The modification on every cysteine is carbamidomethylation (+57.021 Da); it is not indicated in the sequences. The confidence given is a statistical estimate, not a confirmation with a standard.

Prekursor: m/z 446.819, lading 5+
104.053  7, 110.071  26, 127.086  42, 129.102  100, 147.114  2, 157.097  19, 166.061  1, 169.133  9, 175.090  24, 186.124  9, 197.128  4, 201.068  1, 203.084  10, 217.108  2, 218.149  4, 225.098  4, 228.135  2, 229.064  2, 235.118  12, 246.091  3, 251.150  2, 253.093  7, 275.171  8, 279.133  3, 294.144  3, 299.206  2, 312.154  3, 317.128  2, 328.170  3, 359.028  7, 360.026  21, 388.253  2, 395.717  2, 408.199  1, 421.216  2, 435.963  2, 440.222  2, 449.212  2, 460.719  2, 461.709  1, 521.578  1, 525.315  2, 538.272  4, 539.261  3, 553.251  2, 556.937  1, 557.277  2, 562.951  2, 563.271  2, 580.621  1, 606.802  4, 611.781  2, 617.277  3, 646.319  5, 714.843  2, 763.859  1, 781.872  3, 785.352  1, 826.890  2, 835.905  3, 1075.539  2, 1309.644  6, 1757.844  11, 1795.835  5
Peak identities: 218.15 is y(2)+ +KA, 275.17 is y(3)+ +G, 388.25 is y(4)+ +I, 525.32 is y(5)+ +H, 395.72 is y(7)++ +HQ, 1075.54 is y(11)+, 538.27 is y(11)++, 606.80 is y(12)++ +H, 1309.64 is y(13)+ +P, 1757.84 is y(17)+, 157.10 is b(2)+ +GV, 228.14 is b(3)+ +A, 553.25 is b(6)-NH3+, 129.10 is a(2)+, 169.13 is int(PV-CO), 175.09 is int(AM-CO), 186.12 is int(GK), 197.13 is int(PV), 203.08 is int(AM), 225.10 is int(DH-CO), 235.12 is int(HP), 246.09 is int(MN), 251.15 is int(HI), 253.09 is int(DH), 299.21 is int(IGK), 312.15 is int(PVD), 317.13 is int(AMN), 449.21 is int(PVDH), 104.05 is imm(M), 110.07 is imm(H)
Interpretation: GVAMNPVDHPHGGGNHQHIGKA (0.99)
PTMs: none; Formula: C94H144N34O28S; Calculated monoisotopic mass: 2229.0610 Da; Matched intensity: 68%; Cleavages seen: 11 of 21; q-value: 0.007; From protein: Ribosomal 60S subunit protein L2B (DASC09_063810, A0AAV5QVW7); Protein positions: 201-222

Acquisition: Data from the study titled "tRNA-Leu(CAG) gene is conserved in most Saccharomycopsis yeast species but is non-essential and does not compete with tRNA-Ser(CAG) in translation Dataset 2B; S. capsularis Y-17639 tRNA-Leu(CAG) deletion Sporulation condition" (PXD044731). The biological source of the sample is Saccharomycopsis capsularis. Recorded for this sample: strain: NRRL Y-17639; genotype: tRNA-Leu(CAG) deletion; material: cells; treatment: sporulation condition; medium: YM agar; time: 24 days at 25 °C. The proteins underwent trypsin digestion. Data acquired on Q Exactive. Peaks come from MaxQuant's processed lists, in which most multiply charged fragments are given as 1+.